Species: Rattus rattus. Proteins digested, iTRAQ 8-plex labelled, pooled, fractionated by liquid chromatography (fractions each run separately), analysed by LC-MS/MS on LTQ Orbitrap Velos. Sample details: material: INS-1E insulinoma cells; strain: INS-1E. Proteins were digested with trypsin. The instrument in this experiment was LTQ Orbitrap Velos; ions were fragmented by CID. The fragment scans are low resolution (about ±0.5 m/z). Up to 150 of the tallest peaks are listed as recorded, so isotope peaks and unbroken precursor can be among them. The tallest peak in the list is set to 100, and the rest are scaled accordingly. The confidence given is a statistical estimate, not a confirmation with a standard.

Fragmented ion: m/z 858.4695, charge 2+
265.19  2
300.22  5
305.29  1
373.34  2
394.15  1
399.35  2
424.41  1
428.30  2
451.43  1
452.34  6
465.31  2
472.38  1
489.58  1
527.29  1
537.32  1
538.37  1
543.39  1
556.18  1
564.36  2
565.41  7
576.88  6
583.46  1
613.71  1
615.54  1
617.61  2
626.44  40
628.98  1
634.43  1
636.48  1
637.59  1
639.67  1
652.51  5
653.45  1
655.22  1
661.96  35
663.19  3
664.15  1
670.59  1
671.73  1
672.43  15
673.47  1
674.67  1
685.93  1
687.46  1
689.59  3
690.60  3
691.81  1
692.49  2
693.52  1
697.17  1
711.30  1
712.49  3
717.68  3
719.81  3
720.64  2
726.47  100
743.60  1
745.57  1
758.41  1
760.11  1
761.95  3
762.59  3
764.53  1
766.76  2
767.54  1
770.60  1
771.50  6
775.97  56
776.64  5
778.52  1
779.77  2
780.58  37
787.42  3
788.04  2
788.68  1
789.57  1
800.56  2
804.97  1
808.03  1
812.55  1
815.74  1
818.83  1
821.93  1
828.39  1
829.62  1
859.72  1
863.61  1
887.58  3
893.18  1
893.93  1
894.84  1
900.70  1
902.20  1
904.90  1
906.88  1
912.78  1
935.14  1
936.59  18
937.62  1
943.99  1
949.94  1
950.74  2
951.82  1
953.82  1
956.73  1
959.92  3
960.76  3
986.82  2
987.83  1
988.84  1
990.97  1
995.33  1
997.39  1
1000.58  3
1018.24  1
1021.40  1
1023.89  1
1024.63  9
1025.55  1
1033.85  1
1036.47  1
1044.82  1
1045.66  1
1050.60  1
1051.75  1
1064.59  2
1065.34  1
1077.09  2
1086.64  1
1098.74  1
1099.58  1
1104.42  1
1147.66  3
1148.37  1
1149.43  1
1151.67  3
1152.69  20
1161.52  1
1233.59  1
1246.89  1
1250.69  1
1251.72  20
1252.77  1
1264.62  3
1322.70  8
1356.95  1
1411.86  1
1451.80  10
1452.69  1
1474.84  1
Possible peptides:
  [+304.2054]-FLSQPFQVAEVF (confident, 99%)
Formula: C76[13C]7H122N17[15N]O21 | Mass error: +0.4 ppm | Intensity explained: 28% | Bonds covered: 9 of 11 | Precursor neutral mass: 1714.924 Da | Specificity: one end was not made by the enzyme | Residues whose order the peaks leave open: P5-F6, V11-F12
Fragment assignments:
- 780.58: b4
- 1251.72: b8
- 1152.69: b7
- 936.59: y8
- 1451.80: b10
- 1024.63: b6
- 1322.70: b9
- 565.41: b2
- 452.34: b1
- 652.51: b3
- 762.59: b4-18
- 1264.62: y11
- 1151.67: y10
- 465.31: y4
- 692.49: y6
- 937.62: y8 M+1
- 653.45: b3 M+1
- 1025.55: b6 M+1
- 1252.77: b8 M+1
- 1452.69: b10 M+1
- 693.52: y6 M+1